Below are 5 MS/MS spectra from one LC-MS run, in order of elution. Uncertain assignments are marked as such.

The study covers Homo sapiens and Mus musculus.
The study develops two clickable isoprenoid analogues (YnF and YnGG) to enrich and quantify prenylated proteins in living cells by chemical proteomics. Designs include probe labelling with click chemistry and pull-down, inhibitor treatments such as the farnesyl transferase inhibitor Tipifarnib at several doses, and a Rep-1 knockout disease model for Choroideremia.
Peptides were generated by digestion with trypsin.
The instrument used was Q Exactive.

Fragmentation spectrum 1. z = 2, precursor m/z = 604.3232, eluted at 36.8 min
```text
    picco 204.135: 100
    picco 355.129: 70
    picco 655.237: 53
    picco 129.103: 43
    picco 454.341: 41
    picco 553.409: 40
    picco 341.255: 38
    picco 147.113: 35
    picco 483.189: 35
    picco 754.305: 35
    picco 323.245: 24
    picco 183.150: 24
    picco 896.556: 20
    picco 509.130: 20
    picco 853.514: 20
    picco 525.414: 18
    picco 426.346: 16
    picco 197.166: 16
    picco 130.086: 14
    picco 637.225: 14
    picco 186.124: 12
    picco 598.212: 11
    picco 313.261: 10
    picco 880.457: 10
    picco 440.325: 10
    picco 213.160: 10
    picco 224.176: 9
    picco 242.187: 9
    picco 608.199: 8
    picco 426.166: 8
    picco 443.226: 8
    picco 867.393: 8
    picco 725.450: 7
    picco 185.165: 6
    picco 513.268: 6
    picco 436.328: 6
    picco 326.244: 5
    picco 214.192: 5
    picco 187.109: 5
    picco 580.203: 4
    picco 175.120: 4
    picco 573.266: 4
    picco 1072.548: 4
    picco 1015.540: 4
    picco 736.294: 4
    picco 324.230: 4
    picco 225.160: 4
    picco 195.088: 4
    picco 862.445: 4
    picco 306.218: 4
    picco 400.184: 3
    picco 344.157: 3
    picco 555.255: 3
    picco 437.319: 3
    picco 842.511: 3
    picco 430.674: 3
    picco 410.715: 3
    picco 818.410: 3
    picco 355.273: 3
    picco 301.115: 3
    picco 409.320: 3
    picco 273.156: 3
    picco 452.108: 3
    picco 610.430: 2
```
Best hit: KLVIVGDGAC[Trioxidation]GK, probability 90%
Order not fixed by the main ion series: K1-L2
What each peak is: 129.103 = y1-H2O | 130.086 = y1-NH3 | 147.113 = y1 | 185.165 = int LV-CO | 186.124 = y2-H2O | 187.109 = y2-NH3 | 204.135 = y2 | 213.160 = int LV | 214.192 = a2 | 224.176 = b2-H2O | 225.160 = b2-NH3 | 242.187 = b2 | 301.115 = int GDGA | 313.261 = a3 | 323.245 = b3-H2O | 324.230 = b3-NH3 | 326.244 = int LVI | 341.255 = b3 | 355.129 = y3 | 426.166 = y4 | 426.346 = a4 | 436.328 = b4-H2O | 454.341 = b4 | 483.189 = y5 | 525.414 = a5 | 553.409 = b5 | 580.203 = y6-H2O | 598.212 = y6 | 610.430 = b6 | 637.225 = y7-H2O | 655.237 = y7 | 736.294 = y8-H2O | 754.305 = y8 | 853.514 = b9 | 867.393 = y9

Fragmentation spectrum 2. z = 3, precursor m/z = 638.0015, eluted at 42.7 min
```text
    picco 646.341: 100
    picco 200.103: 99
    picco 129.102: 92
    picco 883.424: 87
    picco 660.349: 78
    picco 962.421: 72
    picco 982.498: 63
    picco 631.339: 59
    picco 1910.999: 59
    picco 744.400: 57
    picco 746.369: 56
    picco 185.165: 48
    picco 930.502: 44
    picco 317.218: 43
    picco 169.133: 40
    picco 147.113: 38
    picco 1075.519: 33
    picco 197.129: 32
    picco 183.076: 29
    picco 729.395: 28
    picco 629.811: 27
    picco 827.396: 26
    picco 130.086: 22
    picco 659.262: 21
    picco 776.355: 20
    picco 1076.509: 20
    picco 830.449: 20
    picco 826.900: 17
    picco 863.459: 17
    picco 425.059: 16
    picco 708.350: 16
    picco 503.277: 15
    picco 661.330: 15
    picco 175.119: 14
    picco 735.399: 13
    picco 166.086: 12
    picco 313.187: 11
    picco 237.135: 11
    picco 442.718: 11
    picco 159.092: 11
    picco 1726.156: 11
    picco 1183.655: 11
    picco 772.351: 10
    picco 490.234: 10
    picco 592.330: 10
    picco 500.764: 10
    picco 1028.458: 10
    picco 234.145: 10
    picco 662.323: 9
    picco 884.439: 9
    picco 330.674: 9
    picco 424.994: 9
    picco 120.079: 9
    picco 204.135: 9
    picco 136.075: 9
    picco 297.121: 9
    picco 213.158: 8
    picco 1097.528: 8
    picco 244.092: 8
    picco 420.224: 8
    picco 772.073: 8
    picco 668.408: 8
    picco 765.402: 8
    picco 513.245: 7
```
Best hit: KIQQGLFDVHNEAN[Deamidated]GIK, probability 80%; KIQQGLFDVHN[Deamidated]EANGIK, probability 20%
What each peak is under the best match: 120.079 = imm F | 129.102 = y1-H2O | 130.086 = y1-NH3 | 147.113 = y1 | 244.092 = int AN[Deamidated]G | 317.218 = y3 | 503.277 = y5 | 668.408 = b6 | 746.369 = y7 | 826.900 = b15^2 | 827.396 = y15-NH3^2 | 883.424 = y8 | 930.502 = b8 | 982.498 = y9 | 1097.528 = y10

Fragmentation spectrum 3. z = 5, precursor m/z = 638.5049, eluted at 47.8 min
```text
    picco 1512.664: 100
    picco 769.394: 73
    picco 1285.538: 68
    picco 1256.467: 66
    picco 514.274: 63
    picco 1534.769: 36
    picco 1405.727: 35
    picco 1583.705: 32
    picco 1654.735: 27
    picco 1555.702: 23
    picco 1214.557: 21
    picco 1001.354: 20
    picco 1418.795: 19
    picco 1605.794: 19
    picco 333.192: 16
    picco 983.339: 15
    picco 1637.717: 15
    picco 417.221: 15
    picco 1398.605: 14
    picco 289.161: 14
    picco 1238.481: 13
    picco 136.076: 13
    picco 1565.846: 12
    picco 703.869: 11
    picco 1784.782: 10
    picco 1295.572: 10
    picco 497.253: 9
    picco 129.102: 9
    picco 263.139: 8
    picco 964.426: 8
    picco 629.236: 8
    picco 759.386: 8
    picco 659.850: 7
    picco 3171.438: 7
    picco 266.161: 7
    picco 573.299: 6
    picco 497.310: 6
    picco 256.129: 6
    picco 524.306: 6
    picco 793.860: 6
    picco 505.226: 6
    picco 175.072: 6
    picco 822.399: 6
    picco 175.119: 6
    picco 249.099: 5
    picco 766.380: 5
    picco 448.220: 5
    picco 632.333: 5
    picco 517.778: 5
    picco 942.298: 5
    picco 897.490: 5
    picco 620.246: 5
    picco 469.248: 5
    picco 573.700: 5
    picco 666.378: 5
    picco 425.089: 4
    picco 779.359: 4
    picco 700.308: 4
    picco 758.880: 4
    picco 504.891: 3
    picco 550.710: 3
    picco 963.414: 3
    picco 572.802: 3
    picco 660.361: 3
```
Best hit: IYQNIQDGSLDLNAAESGVQHKPSAPQGGR + a calcium ion in place of two protons (+37.947 Da) (site open), probability 90%
What each peak is: 136.076 = imm Y | 175.119 = y1 | 256.129 = int PSA | 266.161 = int HK | 289.161 = y3 | 417.221 = y4 | 469.248 = y14^3 | 514.274 = y5 | 517.778 = y10^2 | 572.802 = y11-H2O^2 | 573.299 = y11-NH3^2 | 632.333 = b5 | 659.850 = y13^2 | 758.880 = y15-H2O^2 | 759.386 = y23^3 | 769.394 = y8 | 897.490 = y9 | 1285.538 = b11 | 1405.727 = y14 | 1512.664 = b13 | 1534.769 = y15 | 1555.702 = a14 | 1583.705 = b14 | 1605.794 = y16 | 1637.717 = b15-NH3 | 1654.735 = b15

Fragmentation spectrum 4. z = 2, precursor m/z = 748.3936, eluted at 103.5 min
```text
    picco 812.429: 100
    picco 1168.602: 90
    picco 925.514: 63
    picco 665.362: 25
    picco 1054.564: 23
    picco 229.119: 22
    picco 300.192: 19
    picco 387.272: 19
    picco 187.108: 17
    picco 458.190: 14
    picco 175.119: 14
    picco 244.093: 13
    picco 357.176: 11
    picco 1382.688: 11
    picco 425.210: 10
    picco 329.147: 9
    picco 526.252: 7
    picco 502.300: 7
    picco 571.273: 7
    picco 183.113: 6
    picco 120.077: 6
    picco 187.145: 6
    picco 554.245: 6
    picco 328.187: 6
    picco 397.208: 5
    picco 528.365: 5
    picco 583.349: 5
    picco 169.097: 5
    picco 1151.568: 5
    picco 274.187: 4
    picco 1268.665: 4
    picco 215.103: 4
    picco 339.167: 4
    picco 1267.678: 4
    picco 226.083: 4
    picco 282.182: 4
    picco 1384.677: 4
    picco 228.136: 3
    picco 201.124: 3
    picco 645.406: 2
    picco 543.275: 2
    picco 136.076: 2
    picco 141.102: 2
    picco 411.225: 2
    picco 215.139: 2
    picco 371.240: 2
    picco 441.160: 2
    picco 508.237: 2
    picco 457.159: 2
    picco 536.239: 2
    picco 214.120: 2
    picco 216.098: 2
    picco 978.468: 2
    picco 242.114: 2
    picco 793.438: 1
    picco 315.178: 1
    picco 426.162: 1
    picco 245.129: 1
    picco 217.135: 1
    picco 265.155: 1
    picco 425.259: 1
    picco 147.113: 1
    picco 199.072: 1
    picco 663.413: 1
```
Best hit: IN[Deamidated]VNEIFYDLVR, probability 99%
Order not fixed by the main ion series: none
What each peak is: 136.076 = imm Y | 175.119 = y1 | 187.108 = int N[Deamidated]V-CO | 201.124 = a2 | 214.120 = int VN | 215.103 = int N[Deamidated]V | 216.098 = int NE-CO | 226.083 = int NE-H2O | 229.119 = b2 | 244.093 = int NE | 274.187 = y2 | 300.192 = a3 | 328.187 = b3 | 329.147 = int N[Deamidated]VN | 339.167 = int NEI-H2O | 357.176 = int NEI | 387.272 = y3 | 458.190 = int N[Deamidated]VNE | 502.300 = y4 | 543.275 = a5 | 554.245 = b5-NH3 | 571.273 = b5 | 665.362 = y5 | 812.429 = y6 | 925.514 = y7 | 1054.564 = y8 | 1151.568 = y9-NH3 | 1168.602 = y9 | 1267.678 = y10 | 1382.688 = y11

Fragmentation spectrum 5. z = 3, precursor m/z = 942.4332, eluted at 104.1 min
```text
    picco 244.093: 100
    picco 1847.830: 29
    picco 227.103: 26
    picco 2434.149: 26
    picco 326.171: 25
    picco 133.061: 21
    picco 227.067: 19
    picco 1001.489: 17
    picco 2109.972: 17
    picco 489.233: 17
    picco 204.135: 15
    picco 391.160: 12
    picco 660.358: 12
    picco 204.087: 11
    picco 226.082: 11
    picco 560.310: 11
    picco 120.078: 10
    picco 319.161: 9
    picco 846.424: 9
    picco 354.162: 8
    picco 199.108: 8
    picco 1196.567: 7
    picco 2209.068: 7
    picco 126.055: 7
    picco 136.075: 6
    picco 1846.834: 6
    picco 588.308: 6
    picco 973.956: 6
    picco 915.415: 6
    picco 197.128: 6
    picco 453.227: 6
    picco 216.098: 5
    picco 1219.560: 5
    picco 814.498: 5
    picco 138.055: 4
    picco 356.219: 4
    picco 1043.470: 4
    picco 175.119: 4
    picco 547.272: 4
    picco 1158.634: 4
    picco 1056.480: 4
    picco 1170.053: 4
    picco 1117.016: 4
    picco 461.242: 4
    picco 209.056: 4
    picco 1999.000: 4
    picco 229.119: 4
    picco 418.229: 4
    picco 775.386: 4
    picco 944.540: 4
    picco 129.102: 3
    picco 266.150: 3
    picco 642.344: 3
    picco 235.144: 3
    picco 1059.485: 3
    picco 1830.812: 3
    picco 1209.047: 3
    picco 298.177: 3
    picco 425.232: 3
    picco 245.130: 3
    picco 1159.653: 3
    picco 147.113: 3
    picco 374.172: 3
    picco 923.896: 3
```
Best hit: DQFPEVYVPTVFENYIADIEVDGK + a calcium ion in place of two protons (+37.947 Da) (site open), probability 90%
What each peak is: 129.102 = y1-H2O | 136.075 = imm Y | 147.113 = y1 | 197.128 = int VP | 199.108 = int PT | 204.135 = y2 | 216.098 = a2 | 226.082 = b2-H2O | 227.067 = b2-NH3 | 227.103 = int PE | 229.119 = int EV | 244.093 = b2 | 245.130 = int FP | 298.177 = int VPT | 319.161 = y3 | 326.171 = int PEV | 374.172 = int FPE | 391.160 = b3 | 418.229 = y4 | 461.242 = int YVPT | 489.233 = int PEVY | 547.272 = y5 | 642.344 = y6-H2O | 660.358 = y6 | 775.386 = y7 | 846.424 = y8 | 915.415 = y16-H2O^2 | 973.956 = y17^2 | 1830.812 = y16-NH3 | 1847.830 = y16 | 2109.972 = y18